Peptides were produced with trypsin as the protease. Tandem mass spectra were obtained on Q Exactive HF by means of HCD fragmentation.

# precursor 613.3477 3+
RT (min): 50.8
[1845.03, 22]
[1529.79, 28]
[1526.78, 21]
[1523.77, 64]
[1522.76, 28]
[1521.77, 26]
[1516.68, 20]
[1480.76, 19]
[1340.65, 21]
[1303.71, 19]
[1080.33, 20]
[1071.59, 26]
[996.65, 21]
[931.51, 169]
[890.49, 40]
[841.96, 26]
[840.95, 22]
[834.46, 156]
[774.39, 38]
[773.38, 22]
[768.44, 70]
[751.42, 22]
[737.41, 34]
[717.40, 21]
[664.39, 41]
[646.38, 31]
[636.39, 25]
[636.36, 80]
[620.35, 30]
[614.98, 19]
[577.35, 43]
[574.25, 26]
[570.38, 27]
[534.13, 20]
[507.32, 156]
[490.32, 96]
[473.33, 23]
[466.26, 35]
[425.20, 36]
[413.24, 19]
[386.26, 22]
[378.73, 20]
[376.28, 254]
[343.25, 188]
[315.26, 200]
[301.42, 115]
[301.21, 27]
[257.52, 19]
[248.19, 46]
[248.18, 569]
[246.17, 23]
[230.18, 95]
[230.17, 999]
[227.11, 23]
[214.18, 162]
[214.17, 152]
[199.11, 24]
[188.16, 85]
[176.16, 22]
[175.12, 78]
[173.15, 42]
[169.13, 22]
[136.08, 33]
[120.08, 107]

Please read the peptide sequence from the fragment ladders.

Given a precursor m/z of 613.3477 and a charge of 3+, the neutral mass equals 1837.021 Da.

y-ion series, C-terminus onward, starting at 19.018 (water plus a proton):
y1 376.28: +357.26 = K(+229.16)
y2 507.32: +131.04 = M
y3 636.36: +129.04 = E
y4 737.41: +101.05 = T
y5 834.46: +97.05 = P
y6 931.51: +97.05 = P
Difference between MH+ and the last y ion: 906.52 = an open gap

b series, read from the N-terminus, beginning at a proton (1.007):
b1 343.25: +342.24 = L/I with the terminal +229.16
b2 490.32: +147.07 = F
b3 577.35: +87.03 = S
b4 664.39: +87.04 = S
b5 751.42: +87.03 = S

Between the cleavages of b 751.42 and y 931.51, by the precursor mass: 156.11 = R

The matched peptide is (tmt)-LFSSSRPPTEMK(tmt), calculated mass 1837.017 Da. These steps cannot tell L from I.

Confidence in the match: 99%
Fragment matches: 120.08 Imm-F, 230.17 cleaved tag, 315.26 a1, 343.25 b1, 376.28 y1, 425.20 int. PPTE, 466.26 y6++, 490.32 b2, 507.32 y2, 577.35 b3, 636.36 y3, 636.39 a4, 646.38 b4-H2O, 664.39 b4, 737.41 y4, 751.42 b5, 834.46 y5, 890.49 b6-NH3, 931.51 y6